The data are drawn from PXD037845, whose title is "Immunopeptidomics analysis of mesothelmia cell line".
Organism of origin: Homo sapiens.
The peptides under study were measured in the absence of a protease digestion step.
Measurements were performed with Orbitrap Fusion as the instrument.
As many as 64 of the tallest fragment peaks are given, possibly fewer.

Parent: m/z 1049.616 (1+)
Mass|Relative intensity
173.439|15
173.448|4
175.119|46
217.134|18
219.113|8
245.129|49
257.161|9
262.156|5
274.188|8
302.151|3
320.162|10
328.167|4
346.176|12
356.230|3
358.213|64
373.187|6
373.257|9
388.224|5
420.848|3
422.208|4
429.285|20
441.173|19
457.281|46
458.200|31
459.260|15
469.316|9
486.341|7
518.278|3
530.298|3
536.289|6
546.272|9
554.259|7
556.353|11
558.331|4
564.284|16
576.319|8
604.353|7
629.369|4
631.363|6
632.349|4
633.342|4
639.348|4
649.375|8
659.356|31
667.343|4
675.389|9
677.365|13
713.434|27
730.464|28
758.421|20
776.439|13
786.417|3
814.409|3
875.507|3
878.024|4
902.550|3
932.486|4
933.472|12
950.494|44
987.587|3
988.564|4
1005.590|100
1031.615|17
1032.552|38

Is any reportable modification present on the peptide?
No, none to report.

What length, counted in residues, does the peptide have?
It has 9 residues.

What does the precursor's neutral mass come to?
Mass (neutral) 1048.609 Da, computed as (m/z − 1.00728) × 1.

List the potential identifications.
FATPFLVVR
Probability: 99%
Alternatives: none in contention

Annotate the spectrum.
- 175.119: y1
- 219.113: b2
- 274.188: y2
- 320.162: b3
- 328.167: internal-TPF-H2O
- 346.176: internal-TPF
- 358.213: internal-PFL
- 373.257: y3
- 457.281: internal-PFLV
- 459.260: internal-TPFL
- 469.316: y4-NH3
- 486.341: y4
- 536.289: a5
- 546.272: b5-H2O
- 556.353: internal-PFLVV
- 564.284: b5
- 649.375: a6
- 659.356: b6-H2O
- 677.365: b6
- 713.434: y6-NH3
- 730.464: y6
- 758.421: b7-H2O
- 776.439: b7
- 875.507: b8
- 902.550: y8
- 1031.615: prec-H2O